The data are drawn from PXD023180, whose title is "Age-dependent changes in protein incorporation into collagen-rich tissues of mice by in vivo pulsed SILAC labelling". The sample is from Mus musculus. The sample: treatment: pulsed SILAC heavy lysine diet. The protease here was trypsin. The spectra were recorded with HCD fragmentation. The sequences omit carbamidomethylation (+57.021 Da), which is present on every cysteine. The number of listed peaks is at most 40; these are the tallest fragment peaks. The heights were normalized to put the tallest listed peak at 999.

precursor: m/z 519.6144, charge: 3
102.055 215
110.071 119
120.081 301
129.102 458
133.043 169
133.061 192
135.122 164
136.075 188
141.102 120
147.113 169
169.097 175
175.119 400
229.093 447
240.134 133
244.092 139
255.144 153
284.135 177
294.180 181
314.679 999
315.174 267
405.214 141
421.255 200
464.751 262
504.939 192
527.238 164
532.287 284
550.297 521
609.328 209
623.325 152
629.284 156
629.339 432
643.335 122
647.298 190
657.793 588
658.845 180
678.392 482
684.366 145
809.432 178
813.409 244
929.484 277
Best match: TRRVDSVNPPYPR
Probability: 90%
Runners-up: none close
Modified residues: none
Molecular formula: C67H109N23O20
Theoretical neutral mass: 1555.8219 Da
Intensity explained: 33%
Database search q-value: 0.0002
Protein: Vitronectin (Vtn, P29788)
Precursor neutral mass: 1555.821 Da
Interpreted peaks:
b5^2: 314.68
y5: 629.34
y1: 175.12
y4: 532.29
y8: 929.48
y5^2: 315.17
b8^2: 464.75
Imm-Y: 136.08
y2-17: 255.14
b11^2: 643.34